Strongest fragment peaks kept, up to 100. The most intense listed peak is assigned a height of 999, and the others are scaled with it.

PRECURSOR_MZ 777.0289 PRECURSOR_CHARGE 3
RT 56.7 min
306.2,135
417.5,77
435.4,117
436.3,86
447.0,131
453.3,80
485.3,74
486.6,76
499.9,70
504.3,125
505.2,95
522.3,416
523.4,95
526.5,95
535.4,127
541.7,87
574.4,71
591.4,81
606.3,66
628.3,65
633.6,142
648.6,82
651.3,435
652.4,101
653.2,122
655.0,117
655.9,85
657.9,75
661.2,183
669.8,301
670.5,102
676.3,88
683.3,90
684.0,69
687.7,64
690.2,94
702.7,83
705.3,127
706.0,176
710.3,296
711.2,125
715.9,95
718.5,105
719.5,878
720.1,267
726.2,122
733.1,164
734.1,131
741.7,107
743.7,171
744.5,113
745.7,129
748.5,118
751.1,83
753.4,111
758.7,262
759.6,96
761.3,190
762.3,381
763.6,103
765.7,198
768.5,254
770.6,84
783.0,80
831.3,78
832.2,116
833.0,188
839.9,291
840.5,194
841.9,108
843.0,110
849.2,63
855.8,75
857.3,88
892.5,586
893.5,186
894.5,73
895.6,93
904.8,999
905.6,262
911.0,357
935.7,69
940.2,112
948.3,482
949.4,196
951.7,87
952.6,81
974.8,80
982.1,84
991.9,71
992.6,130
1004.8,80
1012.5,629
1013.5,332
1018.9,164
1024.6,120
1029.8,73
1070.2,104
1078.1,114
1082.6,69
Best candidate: SM(ox)PHQEILAADEVLQESEMR (prob. 0.99)
Molecular formula: C96H157N27O36S2; Precursor mass error: -3.3 ppm; Bond coverage: 8 of 19; Source protein: Zinc finger protein 148 (ZNF148, Q9UQR1); Protein positions: 51-70; Protein's organism: Homo sapiens; Neutral mass: 2328.065 Da
Fragment ions:
- 306.2: y2 +MR
- 435.4: y3 +E
- 522.3: y4 +S
- 651.3: y5 +E
- 892.5: y7 +LQ
- 726.2: b6
- 669.8: b12 2+
- 719.5: b13 2+ +V
- 839.9: b15 2+ +LQ
- 904.8: b16 2+ +E
- 948.3: b17 2+ +S
- 1012.5: b18 2+ +E
- 1078.1: b19 2+ +M
- 523.4: y4 isotope
- 652.4: y5 isotope
- 893.5: y7 isotope

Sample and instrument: Organism of origin: Homo sapiens. Digestion protease: trypsin. Precursors were fragmented using CID; instrument: LTQ Orbitrap Velos. Low-resolution MS/MS; allow 0.5 m/z on fragment masses.